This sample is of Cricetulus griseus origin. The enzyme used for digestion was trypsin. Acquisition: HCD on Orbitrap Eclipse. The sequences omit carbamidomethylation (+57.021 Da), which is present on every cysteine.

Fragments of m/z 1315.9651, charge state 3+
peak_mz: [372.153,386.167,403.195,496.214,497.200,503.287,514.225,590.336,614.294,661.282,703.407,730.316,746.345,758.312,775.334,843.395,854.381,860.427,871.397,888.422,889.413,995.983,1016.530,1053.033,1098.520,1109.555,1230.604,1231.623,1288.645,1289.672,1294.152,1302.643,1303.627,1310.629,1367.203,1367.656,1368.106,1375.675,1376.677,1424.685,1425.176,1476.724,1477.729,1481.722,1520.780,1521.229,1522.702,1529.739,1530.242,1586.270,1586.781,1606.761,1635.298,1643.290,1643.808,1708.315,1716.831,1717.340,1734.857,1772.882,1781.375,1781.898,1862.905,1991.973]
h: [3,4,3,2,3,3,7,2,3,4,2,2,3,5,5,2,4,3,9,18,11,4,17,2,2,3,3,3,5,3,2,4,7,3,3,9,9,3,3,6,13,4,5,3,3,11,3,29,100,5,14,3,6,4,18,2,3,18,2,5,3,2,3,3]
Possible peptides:
1. AADQQFNLPIDEGSLENLEQKETSGSQPSELSSGIAR 99%
Formula: C165H265N47O65
Monoisotopic mass: 3944.8876 Da
Error: -3.6 ppm
Measured neutral mass: 3944.873 Da
Residues the ladder does not order: A1-Q4, P9-I10, D11-E12, G13-S14, L15-E16, N17-L18, E19-E22, S26-Q27, P28-E30, L31-S32, S33-R37
Peak labels: b4 386.167 | b5-H2O 496.214 | b5-NH3 497.200 | y5 503.287 | b5 514.225 | b6 661.282 | y7 703.407 | b7-NH3 758.312 | b7 775.334 | a8 860.427 | b8-NH3 871.397 | b8 888.422 | y19++ 995.983 | y10 1016.530 | y21++ 1109.555 | y23++ 1230.604 | y12 1231.623 | y13 1288.645 | y25++ 1302.643 | y14 1375.675 | y14 iso1 1376.677 | y27++ 1424.685 | y27++ iso1 1425.176 | y15 1476.724 | y15 iso1 1477.729 | y29-NH3++ 1521.229 | y29++ 1529.739 | y29++ iso1 1530.242 | y30++ 1586.270 | y30++ iso1 1586.781 | y31++ 1643.290 | y32-NH3++ 1708.315 | y32++ 1716.831